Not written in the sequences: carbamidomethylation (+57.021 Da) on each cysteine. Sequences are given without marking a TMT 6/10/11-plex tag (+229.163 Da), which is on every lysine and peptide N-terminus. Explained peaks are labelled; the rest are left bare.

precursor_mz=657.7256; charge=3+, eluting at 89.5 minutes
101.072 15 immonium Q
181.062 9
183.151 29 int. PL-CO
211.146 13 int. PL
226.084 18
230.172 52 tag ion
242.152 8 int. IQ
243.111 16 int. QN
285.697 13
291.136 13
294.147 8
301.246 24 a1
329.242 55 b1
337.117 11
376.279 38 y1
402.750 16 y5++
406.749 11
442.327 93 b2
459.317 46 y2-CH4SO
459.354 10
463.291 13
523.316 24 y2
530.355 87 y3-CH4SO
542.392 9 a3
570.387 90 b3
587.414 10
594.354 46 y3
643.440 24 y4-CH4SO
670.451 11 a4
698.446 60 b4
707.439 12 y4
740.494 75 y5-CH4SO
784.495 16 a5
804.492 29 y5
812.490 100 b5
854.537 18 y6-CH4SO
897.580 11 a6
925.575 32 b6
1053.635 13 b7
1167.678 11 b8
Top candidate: VIQQNLQNPLAM[Oxidation]K
Estimated probability: 99%
PTMs: oxidation on M12 | Elemental formula: C81[13C]8H153N21[15N]2O24S | Calculated mass: 1970.1389 Da | Matched intensity: 90% | Backbone bonds with an ion: 12 of 12 | Measured neutral mass: 1970.155 Da | Stretches of unproven order: none

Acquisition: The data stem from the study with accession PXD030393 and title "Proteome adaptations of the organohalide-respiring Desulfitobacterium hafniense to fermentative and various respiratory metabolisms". The sample was obtained from Desulfitobacterium hafniense DCB-2. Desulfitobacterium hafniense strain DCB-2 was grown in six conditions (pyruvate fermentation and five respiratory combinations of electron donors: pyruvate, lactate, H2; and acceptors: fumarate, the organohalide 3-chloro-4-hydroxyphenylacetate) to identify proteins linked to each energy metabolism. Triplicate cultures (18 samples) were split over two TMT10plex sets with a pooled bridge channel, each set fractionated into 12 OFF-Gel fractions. Sample conditions: strain: DCB-2; material: cells; extract: OFF-Gel peptide fraction; fraction: 12. Proteins were cut into peptides with trypsin. The spectra come from Orbitrap Fusion Lumos, and fragmentation was by HCD.